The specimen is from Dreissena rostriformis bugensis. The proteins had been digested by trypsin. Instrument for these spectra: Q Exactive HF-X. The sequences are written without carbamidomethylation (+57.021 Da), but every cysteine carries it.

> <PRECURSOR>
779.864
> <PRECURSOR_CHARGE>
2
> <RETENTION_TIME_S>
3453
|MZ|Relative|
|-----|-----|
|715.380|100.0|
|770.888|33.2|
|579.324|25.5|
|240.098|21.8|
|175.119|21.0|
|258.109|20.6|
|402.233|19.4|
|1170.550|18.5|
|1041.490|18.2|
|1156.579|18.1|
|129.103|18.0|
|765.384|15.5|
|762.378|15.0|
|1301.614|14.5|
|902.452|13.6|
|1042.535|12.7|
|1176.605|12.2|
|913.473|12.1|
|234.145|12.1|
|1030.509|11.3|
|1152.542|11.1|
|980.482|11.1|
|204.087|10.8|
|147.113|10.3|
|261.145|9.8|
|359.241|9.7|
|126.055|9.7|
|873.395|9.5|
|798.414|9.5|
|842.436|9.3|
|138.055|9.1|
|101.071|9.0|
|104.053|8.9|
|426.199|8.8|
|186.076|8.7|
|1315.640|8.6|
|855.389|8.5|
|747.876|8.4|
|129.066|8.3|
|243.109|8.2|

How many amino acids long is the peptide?
13 residues long.

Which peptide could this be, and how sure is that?
1. EQMEQARPAEQLE (0.99)

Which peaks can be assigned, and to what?
101.071 -> imm Q; 104.053 -> imm M; 240.098 -> b2-H2O; 258.109 -> b2; 261.145 -> y2; 426.199 -> internal-PAEQ; 842.436 -> y7; 873.395 -> b7; 913.473 -> y8; 1041.490 -> b9; 1301.614 -> y11

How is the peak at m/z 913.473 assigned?
The ion observed at m/z 913.473 is y8. It represents the last 8 residues (ARPAEQLE), charge 1+.

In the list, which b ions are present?
b2, b7 and b9.